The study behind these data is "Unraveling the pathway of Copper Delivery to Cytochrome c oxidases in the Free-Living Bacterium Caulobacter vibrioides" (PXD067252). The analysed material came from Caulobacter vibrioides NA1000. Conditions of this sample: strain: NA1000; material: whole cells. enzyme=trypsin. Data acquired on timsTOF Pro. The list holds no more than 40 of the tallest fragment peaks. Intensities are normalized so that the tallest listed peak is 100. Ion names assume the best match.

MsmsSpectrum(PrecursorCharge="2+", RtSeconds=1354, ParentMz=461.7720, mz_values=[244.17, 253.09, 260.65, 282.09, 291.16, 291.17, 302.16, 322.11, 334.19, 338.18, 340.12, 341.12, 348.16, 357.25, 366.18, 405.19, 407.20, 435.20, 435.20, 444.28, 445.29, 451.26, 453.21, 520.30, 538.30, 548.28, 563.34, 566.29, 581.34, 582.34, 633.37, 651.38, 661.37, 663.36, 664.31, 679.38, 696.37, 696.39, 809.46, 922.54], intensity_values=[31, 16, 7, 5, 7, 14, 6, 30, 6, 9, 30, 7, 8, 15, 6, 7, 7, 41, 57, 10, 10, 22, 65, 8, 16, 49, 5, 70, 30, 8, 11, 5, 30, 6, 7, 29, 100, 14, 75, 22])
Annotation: y2 244.17, y3 357.25, y4 444.28, y5 581.34, y5(2+) 291.17, y6 696.37, y7 809.46, b5 566.29, b6 679.38, y5-H2O 563.34, b5-H2O 548.28, b6-H2O 661.37, a5 538.30, parent 922.54, internal-DH 253.09, internal-HSL 338.18, internal-DHS 340.12, internal-LDH 366.18, internal-LDHS 453.21
Suggested sequence: LLDHSLPK (confidence 99%)
PTMs: none | Explained intensity: 69% | Source protein: Uncharacterized protein (CCNA_03005, A0A0H3CC33) | Position in protein: 16-23 | Taxon: Caulobacter vibrioides | Neutral mass: 921.529 Da | Residues the ladder does not order: P7-K8